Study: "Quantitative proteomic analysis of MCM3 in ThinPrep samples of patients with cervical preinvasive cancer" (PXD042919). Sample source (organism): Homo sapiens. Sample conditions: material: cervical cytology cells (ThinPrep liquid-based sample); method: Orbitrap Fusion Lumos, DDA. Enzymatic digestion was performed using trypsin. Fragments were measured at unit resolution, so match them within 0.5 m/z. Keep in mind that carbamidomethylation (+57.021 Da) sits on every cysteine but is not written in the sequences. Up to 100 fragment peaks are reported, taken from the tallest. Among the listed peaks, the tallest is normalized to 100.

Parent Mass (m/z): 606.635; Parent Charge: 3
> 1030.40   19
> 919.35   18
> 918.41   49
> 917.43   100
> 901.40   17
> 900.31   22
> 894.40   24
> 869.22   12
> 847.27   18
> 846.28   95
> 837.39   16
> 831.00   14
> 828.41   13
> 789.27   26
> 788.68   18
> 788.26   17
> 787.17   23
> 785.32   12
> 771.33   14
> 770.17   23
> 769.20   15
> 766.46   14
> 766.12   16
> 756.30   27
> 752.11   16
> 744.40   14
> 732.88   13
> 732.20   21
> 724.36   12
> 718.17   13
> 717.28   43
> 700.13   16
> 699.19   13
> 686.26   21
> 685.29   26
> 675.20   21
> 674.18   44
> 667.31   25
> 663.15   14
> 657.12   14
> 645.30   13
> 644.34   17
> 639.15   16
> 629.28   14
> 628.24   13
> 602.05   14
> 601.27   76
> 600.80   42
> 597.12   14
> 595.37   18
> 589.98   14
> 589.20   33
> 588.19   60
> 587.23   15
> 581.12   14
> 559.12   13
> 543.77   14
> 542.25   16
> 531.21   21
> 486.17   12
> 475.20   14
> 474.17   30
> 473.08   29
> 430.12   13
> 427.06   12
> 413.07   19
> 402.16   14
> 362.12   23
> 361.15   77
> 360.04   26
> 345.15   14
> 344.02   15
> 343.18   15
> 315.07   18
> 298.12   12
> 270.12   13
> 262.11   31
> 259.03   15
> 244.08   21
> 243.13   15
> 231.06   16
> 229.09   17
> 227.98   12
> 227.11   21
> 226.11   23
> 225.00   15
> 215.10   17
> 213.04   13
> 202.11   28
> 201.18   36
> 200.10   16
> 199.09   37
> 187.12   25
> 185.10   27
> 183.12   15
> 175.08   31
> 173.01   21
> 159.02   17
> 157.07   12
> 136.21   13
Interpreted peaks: y1 = 175.08, y2 = 262.11, b3 = 315.07, b4 = 402.16, y5 = 559.12, precursor-H2O^3 = 600.80, b12^2 = 674.18, y8 = 917.43, y8 13C = 918.41, b9 or y9 = 1030.40
What it could be:
  NSISDDRLETQSLPSR | 50%
  anything else | 50%